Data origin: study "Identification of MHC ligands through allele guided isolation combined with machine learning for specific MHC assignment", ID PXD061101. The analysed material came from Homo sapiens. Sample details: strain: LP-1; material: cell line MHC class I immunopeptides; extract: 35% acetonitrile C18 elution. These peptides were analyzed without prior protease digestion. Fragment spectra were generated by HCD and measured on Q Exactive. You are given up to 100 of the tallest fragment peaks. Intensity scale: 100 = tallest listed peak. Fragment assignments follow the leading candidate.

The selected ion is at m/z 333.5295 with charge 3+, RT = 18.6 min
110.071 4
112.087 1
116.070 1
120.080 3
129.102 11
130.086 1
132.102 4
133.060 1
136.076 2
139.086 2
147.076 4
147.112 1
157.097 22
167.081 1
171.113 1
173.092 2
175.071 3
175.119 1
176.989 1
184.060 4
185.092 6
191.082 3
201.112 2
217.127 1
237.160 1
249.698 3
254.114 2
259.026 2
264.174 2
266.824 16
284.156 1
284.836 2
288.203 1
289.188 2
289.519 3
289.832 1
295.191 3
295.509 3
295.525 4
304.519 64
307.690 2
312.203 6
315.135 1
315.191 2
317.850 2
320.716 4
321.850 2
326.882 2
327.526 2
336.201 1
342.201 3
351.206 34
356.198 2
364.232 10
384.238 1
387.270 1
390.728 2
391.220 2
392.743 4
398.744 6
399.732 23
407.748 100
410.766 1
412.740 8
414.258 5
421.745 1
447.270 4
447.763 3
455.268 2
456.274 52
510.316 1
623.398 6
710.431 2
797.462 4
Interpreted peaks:
y1+: 132.10
y2+: 288.20
y3+: 387.27
y5++: 320.72
y6++: 364.23
y7++: 407.75
y8++: 456.27
y8+++: 304.52
b2+: 185.09
y5-NH3+: 623.40
y5-NH3++: 312.20
y6-NH3+: 710.43
y7-NH3+: 797.46
y7-H2O++: 398.74
y8-H2O++: 447.27
y8-NH3++: 447.76
b2-H2O+: 167.08
b3-H2O+: 254.11
a2+: 157.10
precursor-H2O+++: 327.53
int(SS-CO): 147.08
int(SS): 175.07
immonium R-NH3: 112.09
What it could be: {"SPSSPRVRL": 0.99}
Precursor mass error: -0.2 ppm
Share of listed intensity explained: 62%
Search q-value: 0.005
Source protein: LIM domain-containing protein 1 (LIMD1, Q9UGP4)
Species: Homo sapiens
Order taken from the database: P5-R6